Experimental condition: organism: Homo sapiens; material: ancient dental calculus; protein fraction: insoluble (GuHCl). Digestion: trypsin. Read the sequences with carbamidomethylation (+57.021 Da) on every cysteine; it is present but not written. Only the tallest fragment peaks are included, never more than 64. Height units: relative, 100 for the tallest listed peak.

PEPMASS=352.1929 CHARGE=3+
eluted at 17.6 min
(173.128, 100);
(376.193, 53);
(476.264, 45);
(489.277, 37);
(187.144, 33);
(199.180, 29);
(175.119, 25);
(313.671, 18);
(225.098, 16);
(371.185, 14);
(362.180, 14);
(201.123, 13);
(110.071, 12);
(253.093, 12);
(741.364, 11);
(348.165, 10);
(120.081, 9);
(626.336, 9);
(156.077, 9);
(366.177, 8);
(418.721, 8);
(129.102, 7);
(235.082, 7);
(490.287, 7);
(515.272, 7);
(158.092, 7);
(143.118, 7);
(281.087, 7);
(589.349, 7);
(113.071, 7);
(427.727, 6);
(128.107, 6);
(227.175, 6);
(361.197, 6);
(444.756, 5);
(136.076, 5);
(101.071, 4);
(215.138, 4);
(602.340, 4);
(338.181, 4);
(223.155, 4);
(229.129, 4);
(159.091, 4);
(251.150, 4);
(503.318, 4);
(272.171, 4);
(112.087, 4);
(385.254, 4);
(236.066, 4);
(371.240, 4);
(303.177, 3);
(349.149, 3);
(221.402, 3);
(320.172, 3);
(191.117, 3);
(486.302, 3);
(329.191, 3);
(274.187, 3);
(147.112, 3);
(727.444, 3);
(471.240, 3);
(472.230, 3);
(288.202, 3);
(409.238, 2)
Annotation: 110.071 -> imm H | 112.087 -> imm R-NH3 | 158.092 -> y1-NH3 | 173.128 -> a2 | 175.119 -> y1 | 199.180 -> internal-LI-CO | 201.123 -> b2 | 223.155 -> internal-HI-CO | 225.098 -> internal-DH-CO | 227.175 -> internal-LI | 251.150 -> internal-HI | 253.093 -> internal-DH | 313.671 -> y6^2 | 362.180 -> y7-H2O^2 | 366.177 -> internal-IDH | 371.185 -> y7^2 | 376.193 -> y4 | 418.721 -> y8-H2O^2 | 427.727 -> y8^2 | 489.277 -> y5 | 626.336 -> y6 | 741.364 -> y7
Plausible peptides:
  SLIDHIGSGR | 0.99
Mods: none; Chemical formula: C44H75N15O15; Calculated mass: 1053.5567 Da; Error: +0.2 ppm; Bond coverage: 6 of 9; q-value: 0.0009; Precursor neutral mass: 1053.557 Da; Residues the ladder does not order: S1-L2, G7-G9